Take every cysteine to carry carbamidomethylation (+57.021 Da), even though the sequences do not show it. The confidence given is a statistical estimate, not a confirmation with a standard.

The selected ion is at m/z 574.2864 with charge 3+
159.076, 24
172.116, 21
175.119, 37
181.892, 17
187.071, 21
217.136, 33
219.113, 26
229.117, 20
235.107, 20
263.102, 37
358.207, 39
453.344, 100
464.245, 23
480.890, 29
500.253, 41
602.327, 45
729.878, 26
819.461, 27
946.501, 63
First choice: FDAFAGLPHYPFPGGK, highly likely
Modifications: none | Formula: C85H113N19O20 | Calculated monoisotopic mass: 1719.8409 Da | Precursor mass error: -2.1 ppm | Share of listed intensity explained: 32% | Neutral mass: 1719.837 Da | Order not shown by the fragments: F1-D2, A3-L7, P8-Y10, P11-F12, P13-K16
Ion assignments: 235.11: a2 | 263.10: b2 | 358.21: y4 | 500.25: y9²⁺ | 602.33: y6 | 729.88: y14²⁺

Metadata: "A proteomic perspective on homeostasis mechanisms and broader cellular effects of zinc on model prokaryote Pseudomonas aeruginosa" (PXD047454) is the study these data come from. Sample: Pseudomonas aeruginosa PAO1. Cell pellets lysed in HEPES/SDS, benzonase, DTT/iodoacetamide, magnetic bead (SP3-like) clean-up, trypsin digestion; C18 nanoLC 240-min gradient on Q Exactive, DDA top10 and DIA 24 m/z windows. The sample: material: cells; medium: M9 minimal medium; time: 16 h (mid-log phase). Proteins were cut into peptides with trypsin. The mass spectrometer used for acquisition was Q Exactive.